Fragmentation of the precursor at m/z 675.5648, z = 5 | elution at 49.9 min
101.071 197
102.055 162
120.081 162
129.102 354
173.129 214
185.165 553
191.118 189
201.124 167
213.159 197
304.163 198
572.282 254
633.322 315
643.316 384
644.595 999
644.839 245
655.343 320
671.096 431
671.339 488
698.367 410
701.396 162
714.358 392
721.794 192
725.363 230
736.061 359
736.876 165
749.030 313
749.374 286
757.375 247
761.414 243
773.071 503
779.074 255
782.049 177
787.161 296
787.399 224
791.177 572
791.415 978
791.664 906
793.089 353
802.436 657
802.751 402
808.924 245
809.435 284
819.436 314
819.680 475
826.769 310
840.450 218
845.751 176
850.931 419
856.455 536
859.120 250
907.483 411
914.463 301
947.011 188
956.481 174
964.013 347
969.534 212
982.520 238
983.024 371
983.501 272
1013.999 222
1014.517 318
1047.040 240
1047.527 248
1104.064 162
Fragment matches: y2 at 304.16, y5 at 633.32, y6 at 761.41, y13^2+ at 808.92, y15^2+ at 947.01, y16^2+ at 982.52, y16^3+ at 655.34, y17^2+ at 1047.04, y17^3+ at 698.37, y18^3+ at 736.06, y20^3+ at 802.44, b2 at 213.16, b7 at 856.46, b8 at 969.53, a2 at 185.17, immonium Q at 101.07, immonium E at 102.06, y16^2+ iso1 at 983.02
Proposed sequence: VLTRQEELAQLEAYLKDLQEEIKTVEER
P(correct): 90%
Alternative assignments: nothing close
Mods: none
Intensity explained: 27%
From protein: DUF5320 domain-containing protein (SAMN02745219_02397, A0A1M6IQL8)

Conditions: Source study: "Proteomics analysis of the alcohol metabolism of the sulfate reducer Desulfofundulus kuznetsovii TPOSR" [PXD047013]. Origin (species): Desulfofundulus sp. TPOSR. Recorded for this sample: strain: TPOSR (DSM 110707); genome: GCF_011393055.1; material: cells; treatment: lactate (20 mM) as electron donor; time: mid-exponential phase. Cleaved with trypsin. Data were collected with HCD fragmentation on Orbitrap Exploris 480.